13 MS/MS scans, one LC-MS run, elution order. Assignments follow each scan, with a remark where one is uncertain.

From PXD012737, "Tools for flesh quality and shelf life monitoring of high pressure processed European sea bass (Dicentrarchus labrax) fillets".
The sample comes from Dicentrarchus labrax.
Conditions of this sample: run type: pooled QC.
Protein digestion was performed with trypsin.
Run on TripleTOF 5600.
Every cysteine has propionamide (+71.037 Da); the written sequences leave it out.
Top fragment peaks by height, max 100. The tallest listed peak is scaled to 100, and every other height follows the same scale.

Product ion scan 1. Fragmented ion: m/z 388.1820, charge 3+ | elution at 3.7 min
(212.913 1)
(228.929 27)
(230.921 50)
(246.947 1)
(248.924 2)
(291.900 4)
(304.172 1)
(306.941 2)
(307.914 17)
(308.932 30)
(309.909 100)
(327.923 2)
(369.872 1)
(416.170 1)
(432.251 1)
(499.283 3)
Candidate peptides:
  HMFEADKER | 90%
Annotation: y(3)+ 432.251 | b(3)+ 416.170

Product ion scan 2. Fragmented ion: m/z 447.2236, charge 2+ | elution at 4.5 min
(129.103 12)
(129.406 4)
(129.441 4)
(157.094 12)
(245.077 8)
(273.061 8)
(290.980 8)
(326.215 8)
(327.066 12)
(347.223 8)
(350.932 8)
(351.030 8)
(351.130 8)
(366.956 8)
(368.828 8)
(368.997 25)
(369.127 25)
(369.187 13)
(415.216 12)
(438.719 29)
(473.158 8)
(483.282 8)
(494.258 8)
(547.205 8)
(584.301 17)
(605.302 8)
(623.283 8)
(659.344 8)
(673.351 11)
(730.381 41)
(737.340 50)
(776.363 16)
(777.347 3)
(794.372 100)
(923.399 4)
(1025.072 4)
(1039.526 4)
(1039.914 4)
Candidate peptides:
  VGNEM(+15.99)VTK | 98%
Annotation: y(3)+ 347.223 | y(4)+ 494.258 | y(6)+ 737.340 | y(7)+ 794.372 | y(5)-H2O+ 605.302 | y(6)-CH4SO+ 673.351 | y(7)-H2O+ 776.363 | y(7)-NH3+ 777.347 | a(2)+ 129.103 | precursor-NH3++ 438.719

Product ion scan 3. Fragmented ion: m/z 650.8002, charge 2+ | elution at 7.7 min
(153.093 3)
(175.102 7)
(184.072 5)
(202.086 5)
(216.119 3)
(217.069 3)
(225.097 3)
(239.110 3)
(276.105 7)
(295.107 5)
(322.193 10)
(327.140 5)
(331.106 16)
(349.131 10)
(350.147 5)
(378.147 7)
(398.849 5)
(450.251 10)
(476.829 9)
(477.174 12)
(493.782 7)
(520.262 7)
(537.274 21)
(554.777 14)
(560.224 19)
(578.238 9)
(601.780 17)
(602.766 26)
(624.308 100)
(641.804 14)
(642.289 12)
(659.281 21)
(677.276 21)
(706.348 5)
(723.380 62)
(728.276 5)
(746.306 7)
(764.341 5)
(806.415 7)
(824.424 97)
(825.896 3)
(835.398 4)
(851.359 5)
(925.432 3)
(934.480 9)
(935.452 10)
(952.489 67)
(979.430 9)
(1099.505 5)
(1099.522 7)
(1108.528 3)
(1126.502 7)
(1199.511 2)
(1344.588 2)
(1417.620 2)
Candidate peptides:
  GGSM(+15.99)QTVSSQFR | 99%
Annotation: y(2)+ 322.193 | y(3)+ 450.251 | y(4)+ 537.274 | y(5)+ 624.308 | y(6)+ 723.380 | y(7)+ 824.424 | y(8)+ 952.489 | y(9)+ 1099.522 | b(5)+ 477.174 | b(9)+ 851.359 | b(10)+ 979.430 | b(11)+ 1126.502 | y(6)-NH3+ 706.348 | y(7)-H2O+ 806.415 | y(8)-H2O+ 934.480 | y(8)-NH3+ 935.452 | b(3)-H2O+ 184.072 | b(4)-H2O+ 331.106 | b(6)-H2O+ 560.224 | b(7)-H2O+ 659.281 | b(8)-H2O+ 746.306 | precursor-H2O++ 641.804 | precursor-NH3++ 642.289

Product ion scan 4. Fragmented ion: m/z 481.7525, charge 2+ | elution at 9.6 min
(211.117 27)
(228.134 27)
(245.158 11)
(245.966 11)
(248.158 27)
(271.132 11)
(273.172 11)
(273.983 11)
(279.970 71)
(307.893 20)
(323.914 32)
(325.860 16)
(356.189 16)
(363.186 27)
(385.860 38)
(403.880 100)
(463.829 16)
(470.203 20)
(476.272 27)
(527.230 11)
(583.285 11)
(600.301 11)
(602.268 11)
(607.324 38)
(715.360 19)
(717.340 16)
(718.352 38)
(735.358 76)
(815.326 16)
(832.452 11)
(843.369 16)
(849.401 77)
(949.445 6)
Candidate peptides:
  INQMLDTK | 99%
Annotation: y(2)+ 248.158 | y(3)+ 363.186 | y(4)+ 476.272 | y(5)+ 607.324 | y(6)+ 735.358 | y(7)+ 849.401 | b(2)+ 228.134 | b(3)+ 356.189 | y(6)-NH3+ 718.352 | b(4)-NH3+ 470.203 | b(5)-NH3+ 583.285

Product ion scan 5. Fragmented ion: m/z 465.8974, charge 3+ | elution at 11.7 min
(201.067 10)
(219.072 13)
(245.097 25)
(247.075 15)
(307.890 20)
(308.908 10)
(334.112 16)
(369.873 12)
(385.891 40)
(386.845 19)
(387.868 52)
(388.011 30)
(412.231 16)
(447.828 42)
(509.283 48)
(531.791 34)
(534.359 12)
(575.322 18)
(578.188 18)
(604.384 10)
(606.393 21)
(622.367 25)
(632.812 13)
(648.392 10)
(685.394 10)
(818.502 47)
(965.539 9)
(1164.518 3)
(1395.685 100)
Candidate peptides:
  MDSPM(+15.99)PVIPHQK | 99%
Annotation: y(3)+ 412.231 | y(4)+ 509.283 | y(5)+ 622.367 | y(7)+ 818.502 | y(8)+ 965.539 | y(9)++ 531.791 | y(11)++ 632.812 | b(2)+ 247.075 | b(3)+ 334.112 | b(5)+ 578.188 | precursor+ 1395.685

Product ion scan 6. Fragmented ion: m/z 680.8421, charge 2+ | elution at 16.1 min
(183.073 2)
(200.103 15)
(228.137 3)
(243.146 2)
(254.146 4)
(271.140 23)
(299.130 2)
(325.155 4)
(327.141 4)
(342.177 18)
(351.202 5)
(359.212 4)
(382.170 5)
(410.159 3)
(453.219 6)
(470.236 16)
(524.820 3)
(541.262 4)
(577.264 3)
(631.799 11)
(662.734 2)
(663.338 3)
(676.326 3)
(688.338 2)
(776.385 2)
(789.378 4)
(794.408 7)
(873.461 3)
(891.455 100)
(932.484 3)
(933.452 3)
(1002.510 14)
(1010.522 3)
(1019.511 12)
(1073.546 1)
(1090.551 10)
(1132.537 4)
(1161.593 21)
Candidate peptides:
  AQAAQPGGDTIFGK | 90%
Annotation: y(3)+ 351.202 | y(8)+ 794.408 | y(9)+ 891.455 | y(10)+ 1019.511 | y(11)+ 1090.551 | y(12)+ 1161.593 | b(2)+ 200.103 | b(3)+ 271.140 | b(4)+ 342.177 | b(5)+ 470.236 | y(6)-NH3+ 663.338 | a(3)+ 243.146 | internal PGGDTI 541.262

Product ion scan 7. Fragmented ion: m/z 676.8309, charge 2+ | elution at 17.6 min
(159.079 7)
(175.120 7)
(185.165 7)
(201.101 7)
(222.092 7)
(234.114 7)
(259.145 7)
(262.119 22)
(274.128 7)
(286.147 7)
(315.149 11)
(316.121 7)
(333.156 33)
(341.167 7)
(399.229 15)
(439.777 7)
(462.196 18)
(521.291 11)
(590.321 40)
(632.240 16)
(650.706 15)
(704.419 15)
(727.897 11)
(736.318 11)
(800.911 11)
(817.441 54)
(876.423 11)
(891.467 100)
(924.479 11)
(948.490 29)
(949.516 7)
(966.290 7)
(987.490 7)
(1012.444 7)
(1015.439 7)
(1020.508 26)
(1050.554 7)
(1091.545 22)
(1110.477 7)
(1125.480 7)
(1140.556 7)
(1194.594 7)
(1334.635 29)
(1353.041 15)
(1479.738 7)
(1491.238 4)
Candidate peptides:
  NFAEPGSNVYVR | 90%
Annotation: y(1)+ 175.120 | y(8)+ 891.467 | y(9)+ 1020.508 | y(10)+ 1091.545 | b(2)+ 262.119 | b(3)+ 333.156 | b(4)+ 462.196 | b(3)-H2O+ 315.149

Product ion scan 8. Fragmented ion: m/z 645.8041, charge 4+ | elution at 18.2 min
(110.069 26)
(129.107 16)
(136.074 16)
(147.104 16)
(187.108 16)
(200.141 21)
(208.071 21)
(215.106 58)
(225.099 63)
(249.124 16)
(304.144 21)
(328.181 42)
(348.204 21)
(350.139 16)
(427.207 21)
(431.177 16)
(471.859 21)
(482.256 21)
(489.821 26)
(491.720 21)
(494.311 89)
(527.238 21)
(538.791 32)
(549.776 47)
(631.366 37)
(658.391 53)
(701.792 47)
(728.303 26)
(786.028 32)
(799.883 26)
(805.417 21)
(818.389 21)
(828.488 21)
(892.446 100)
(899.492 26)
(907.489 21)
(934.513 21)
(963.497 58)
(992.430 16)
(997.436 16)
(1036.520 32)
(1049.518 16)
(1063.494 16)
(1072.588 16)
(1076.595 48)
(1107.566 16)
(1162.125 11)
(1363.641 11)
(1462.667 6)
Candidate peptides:
  SHKSEHFEAYADAAEEFHPHIK | 90%
Annotation: y(4)+ 494.311 | y(5)+ 631.366 | y(7)+ 907.489 | y(8)+ 1036.520 | y(9)+ 1107.566 | y(14)++ 799.883 | y(20)+++ 786.028 | b(2)+ 225.099 | b(7)++ 427.207 | b(8)++ 491.720 | b(9)++ 527.238 | b(12)++ 701.792 | internal PHI 348.204 | imm. H 110.069 | imm. Y 136.074

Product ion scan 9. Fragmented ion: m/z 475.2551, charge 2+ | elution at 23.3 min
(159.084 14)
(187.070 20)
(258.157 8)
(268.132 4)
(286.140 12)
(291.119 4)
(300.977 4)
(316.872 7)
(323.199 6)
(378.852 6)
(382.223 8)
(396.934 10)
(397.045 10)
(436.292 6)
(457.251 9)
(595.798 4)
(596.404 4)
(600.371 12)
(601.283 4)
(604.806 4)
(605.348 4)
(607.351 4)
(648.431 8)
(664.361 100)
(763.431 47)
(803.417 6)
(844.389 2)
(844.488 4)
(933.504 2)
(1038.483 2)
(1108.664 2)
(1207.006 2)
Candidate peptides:
  DAVGM(+15.99)SLIK | 90%
Annotation: y(5)+ 607.351 | y(6)+ 664.361 | y(7)+ 763.431 | y(7)++ 382.223 | b(2)+ 187.070 | b(3)+ 286.140 | y(6)-CH4SO+ 600.371 | b(3)-H2O+ 268.132

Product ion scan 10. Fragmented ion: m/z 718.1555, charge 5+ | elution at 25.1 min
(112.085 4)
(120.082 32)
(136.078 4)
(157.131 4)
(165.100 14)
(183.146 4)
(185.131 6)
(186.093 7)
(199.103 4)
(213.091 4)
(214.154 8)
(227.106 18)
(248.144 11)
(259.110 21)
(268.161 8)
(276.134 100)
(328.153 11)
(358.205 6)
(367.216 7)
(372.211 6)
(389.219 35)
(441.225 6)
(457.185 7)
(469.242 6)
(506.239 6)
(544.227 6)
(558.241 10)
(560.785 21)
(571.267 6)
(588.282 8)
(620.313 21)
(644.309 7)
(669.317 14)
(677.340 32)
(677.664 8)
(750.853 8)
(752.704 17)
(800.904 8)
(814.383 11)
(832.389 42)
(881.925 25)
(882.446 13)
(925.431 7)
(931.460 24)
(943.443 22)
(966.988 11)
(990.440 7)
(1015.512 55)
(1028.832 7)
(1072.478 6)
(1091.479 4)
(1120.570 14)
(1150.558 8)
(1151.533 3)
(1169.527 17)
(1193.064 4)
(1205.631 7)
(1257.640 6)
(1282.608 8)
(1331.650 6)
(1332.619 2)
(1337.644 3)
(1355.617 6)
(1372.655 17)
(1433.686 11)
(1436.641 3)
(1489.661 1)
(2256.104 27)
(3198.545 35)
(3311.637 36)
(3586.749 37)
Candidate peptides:
  FQLPETETKQEPEPAVVYQHDIGCRPSFNR | 90%
Annotation: y(5)+ 620.313 | y(9)+ 1120.570 | y(9)++ 560.785 | y(11)+ 1372.655 | y(12)++ 750.853 | y(13)++ 832.389 | y(14)++ 881.925 | y(14)+++ 588.282 | y(15)++ 931.460 | y(16)++ 966.988 | y(17)++ 1015.512 | y(17)+++ 677.340 | y(19)+ 2256.104 | y(19)+++ 752.704 | y(20)++ 1193.064 | y(27)+ 3198.545 | y(28)+ 3311.637 | b(2)+ 276.134 | b(3)+ 389.219 | b(11)+ 1331.650 | y(4)-NH3+ 506.239 | y(8)-NH3+ 990.440 | y(11)-NH3+ 1355.617 | b(2)-NH3+ 259.110 | b(4)-NH3+ 469.242 | a(2)+ 248.144 | precursor+ 3586.749 | internal PET 328.153 | internal PETET 558.241 | imm. F 120.082 | imm. Y 136.078

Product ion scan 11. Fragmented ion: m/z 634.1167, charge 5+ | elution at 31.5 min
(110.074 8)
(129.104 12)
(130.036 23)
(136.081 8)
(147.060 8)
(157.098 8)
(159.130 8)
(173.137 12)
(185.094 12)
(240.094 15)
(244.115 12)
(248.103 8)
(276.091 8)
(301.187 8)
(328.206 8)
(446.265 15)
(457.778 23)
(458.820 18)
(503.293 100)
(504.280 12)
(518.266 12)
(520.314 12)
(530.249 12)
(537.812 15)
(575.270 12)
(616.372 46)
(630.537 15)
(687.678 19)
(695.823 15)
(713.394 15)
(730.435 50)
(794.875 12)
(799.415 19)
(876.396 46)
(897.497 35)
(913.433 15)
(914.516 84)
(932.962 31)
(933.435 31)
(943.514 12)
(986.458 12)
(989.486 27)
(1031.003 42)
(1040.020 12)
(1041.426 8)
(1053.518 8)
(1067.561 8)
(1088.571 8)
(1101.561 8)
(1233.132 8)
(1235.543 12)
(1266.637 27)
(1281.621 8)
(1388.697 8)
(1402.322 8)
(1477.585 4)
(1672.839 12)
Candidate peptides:
  KHNHGFMWNEHLGYILTCPSNLGTGLR | 90%
Annotation: y(4)+ 446.265 | y(5)+ 503.293 | y(6)+ 616.372 | y(7)+ 730.435 | y(9)+ 914.516 | y(10)+ 1088.571 | y(17)++ 943.514 | b(13)++ 794.875 | b(13)+++ 530.249 | b(14)++ 876.396 | b(15)++ 932.962 | b(16)++ 989.486 | b(17)++ 1040.020 | y(3)-NH3+ 328.206 | y(7)-NH3+ 713.394 | y(9)-NH3+ 897.497 | b(17)-H2O++ 1031.003 | internal PS-CO 157.098 | internal PS 185.094 | imm. H 110.074

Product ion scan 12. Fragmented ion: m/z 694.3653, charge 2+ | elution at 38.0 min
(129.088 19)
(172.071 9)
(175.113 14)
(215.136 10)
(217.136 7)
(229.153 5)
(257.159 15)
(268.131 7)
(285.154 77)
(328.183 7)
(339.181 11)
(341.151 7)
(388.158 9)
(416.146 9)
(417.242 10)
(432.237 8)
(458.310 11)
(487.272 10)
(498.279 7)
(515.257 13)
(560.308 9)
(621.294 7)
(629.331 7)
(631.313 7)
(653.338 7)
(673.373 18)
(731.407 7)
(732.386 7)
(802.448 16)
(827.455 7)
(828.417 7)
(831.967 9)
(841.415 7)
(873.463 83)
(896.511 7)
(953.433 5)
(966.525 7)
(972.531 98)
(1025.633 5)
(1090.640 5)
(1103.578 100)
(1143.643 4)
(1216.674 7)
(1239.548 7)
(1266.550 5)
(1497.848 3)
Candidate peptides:
  NGLMLAEIEELR | 90%
Annotation: y(3)+ 417.242 | y(8)+ 972.531 | y(9)+ 1103.578 | y(10)+ 1216.674 | b(2)+ 172.071 | b(3)+ 285.154 | b(3)-NH3+ 268.131 | a(3)+ 257.159

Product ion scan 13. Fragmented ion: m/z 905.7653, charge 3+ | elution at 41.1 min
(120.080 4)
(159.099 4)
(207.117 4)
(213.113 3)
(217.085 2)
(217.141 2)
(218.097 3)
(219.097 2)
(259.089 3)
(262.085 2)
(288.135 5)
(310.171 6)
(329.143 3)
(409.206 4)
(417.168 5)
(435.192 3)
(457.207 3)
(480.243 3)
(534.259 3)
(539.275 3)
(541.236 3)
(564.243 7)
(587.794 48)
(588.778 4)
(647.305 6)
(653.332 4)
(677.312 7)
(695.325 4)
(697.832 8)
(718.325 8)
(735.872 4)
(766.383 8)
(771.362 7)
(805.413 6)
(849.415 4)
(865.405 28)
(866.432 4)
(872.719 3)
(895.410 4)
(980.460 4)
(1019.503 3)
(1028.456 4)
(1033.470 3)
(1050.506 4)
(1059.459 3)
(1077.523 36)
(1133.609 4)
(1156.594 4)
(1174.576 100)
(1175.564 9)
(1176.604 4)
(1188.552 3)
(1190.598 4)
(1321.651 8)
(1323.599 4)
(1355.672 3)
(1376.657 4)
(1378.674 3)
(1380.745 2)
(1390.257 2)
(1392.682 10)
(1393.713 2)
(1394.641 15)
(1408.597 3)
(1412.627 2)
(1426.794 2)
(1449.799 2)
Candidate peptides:
  FSAEEIKNM(+15.99)WAAFPPDVAGNVDYK | 80%
  FSAEEIKNMW(+15.99)AAFPPDVAGNVDYK | 10%
These differ only in where the modification sits.
Annotation, assuming the first: y(2)+ 310.171 | y(6)+ 695.325 | y(7)+ 766.383 | y(9)+ 980.460 | y(10)+ 1077.523 | y(11)+ 1174.576 | y(11)++ 587.794 | y(12)+ 1321.651 | y(13)+ 1392.682 | b(4)+ 435.192 | b(6)+ 677.312 | b(7)+ 805.413 | b(11)+ 1323.599 | b(12)+ 1394.641 | b(12)++ 697.832 | b(13)++ 771.362 | b(3)-H2O+ 288.135 | b(12)-H2O+ 1376.657 | internal NM(+15.99) 262.085 | internal NVD 329.143 | internal PPDV 409.206 | internal FPPD 457.207 | internal PPDVA 480.243 | imm. F 120.080